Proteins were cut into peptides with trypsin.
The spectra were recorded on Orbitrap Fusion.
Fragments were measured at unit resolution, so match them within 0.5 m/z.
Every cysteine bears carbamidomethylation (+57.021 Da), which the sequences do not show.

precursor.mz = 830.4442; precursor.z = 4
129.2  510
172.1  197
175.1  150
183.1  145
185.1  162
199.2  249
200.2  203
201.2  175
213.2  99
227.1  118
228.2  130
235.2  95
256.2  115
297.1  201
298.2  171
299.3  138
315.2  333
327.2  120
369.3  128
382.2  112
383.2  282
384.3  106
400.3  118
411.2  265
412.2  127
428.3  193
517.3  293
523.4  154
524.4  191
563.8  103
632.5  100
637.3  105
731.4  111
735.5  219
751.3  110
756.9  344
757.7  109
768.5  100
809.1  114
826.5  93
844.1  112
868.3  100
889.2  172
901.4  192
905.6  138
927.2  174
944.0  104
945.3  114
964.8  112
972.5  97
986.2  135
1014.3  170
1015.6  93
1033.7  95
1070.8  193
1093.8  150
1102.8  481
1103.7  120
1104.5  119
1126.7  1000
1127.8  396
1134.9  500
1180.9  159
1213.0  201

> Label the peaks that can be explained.
  1126.7 y12
  1134.9 y22 2+
  1127.8 y12 iso1
  756.9 y22 3+
  315.2 b3
  517.3 y5
  1213.0 y24 2+
  172.1 a2
  428.3 b4
  927.2 y28 3+
  523.4 b5-H2O
  175.1 y1
  731.4 y7
  944.0 y19 2+
  563.8 y12 2+
  768.5 a8
  632.5 y6
  972.5 y10

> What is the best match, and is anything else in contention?
QADIIIAAVGVPHM(+15.99)VTADM(+15.99)VKPGAAVVDVGVSR - very high

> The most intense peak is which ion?
That peak, m/z 1126.7, is y12: the last 12 residues (PGAAVVDVGVSR), charge 1+.